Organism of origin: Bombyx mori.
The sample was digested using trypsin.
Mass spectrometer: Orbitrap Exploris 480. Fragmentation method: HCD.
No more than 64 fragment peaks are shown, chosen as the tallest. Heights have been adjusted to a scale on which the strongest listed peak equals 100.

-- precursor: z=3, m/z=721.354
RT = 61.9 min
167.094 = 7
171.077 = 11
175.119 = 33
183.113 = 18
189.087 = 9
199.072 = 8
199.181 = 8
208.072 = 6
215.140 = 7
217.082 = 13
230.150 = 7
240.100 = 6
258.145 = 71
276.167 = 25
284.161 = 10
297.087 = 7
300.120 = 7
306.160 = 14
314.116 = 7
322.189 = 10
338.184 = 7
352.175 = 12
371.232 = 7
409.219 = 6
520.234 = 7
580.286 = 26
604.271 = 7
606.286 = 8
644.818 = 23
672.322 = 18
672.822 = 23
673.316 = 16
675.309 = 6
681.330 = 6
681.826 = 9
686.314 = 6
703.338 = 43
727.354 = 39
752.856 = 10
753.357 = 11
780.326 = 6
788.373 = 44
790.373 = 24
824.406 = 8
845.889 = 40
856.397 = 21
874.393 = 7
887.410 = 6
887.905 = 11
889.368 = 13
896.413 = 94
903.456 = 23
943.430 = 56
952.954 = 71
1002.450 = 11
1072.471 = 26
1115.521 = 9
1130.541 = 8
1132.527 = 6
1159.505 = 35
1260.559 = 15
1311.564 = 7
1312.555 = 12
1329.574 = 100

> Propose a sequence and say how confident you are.
  SGILTDATDRNDLSPNSETR (strong, 90%)

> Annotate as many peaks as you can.
175.119 (y1+), 189.087 (internal-TD-CO), 199.072 (internal-TD-H2O), 215.140 (internal-LT), 217.082 (internal-TD), 230.150 (a3+), 258.145 (b3+), 276.167 (y2+), 352.175 (y6++), 371.232 (b4+), 606.286 (y5+), 644.818 (y11++), 686.314 (y6-NH3+), 703.338 (y6+), 752.856 (y13++), 753.357 (y13++ isotope), 788.373 (y14++), 790.373 (y7+), 845.889 (y15++), 887.410 (y16-H2O++), 887.905 (y16-NH3++), 896.413 (y16++), 903.456 (y8+), 952.954 (y17++), 1132.527 (y10+)

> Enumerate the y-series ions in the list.
y1, y2, y5, y6, y7, y8, y10, y11, y13, y14, y15, y16 and y17.

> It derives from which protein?
Vitellogenin (VG, Q27309), residues 1164 to 1183 (shared; other genes: 1).